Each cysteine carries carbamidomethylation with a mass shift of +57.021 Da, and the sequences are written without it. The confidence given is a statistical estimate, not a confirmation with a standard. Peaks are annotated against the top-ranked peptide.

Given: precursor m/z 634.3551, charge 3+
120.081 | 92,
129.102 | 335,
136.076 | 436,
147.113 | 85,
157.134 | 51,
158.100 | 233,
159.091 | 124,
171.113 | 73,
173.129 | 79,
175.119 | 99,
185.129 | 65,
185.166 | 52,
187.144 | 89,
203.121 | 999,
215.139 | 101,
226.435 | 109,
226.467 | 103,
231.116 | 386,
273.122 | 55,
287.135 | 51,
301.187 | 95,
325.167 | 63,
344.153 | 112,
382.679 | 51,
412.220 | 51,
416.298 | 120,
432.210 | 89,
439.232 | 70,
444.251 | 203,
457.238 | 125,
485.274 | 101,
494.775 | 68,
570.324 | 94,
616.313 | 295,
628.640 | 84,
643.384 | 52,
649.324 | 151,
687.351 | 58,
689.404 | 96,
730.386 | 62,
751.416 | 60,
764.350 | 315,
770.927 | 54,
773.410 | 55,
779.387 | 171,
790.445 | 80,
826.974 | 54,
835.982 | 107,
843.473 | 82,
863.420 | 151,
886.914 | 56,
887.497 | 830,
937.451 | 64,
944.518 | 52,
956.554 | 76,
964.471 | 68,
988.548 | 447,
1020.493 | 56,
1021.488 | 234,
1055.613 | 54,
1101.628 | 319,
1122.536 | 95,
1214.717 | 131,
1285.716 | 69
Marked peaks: 175.119 = y(1) +R | 416.298 = y(3) +KL | 790.445 = y(7) | 887.497 = y(8) +P | 444.251 = y(8)++ | 988.548 = y(9) +T | 494.775 = y(9)++ | 1101.628 = y(10) +L | 1214.717 = y(11) +L | 643.384 = y(12)++ +A | 835.982 = y(16)++ | 231.116 = b(2) +MV | 616.313 = b(6) | 687.351 = b(7) +A | 773.410 = y(7)-NH3 | 770.927 = y(15)-NH3++ | 826.974 = y(16)-H2O++ | 203.121 = a(2) | 157.134 = internal-AL-CO | 171.113 = internal-LG | 185.129 = internal-AL | 187.144 = internal-LT-CO | 215.139 = internal-LT | 273.122 = internal-GSQ | 287.135 = internal-SQA
Proposed peptides: {"MVLGSQALLTPTSADKLR": "very high"}
Molecular formula: C82H145N23O26S | Calculated monoisotopic mass: 1900.0452 Da | Matched intensity: 52% | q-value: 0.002 | From protein: 2-hydroxyacyl-CoA lyase 2 (ILVBL, A1L0T0) | Position in protein: 288-305 | Neutral mass: 1900.043 Da | Stretches of unproven order: M1-V2, L3-Q6, T12-D15, K16-L17

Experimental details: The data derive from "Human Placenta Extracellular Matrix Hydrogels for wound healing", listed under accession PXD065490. Species: Homo sapiens. The study develops injectable hydrogels from decellularized human placental extracellular matrix, with and without tannic acid crosslinking, for wound healing. Proteomics was used to characterise the protein content of the decellularized placental matrix; the runs form no compared groups. Sample conditions: material: decellularized placental extracellular matrix. Digestion protease: trypsin. Spectrometer: Orbitrap Exploris 480.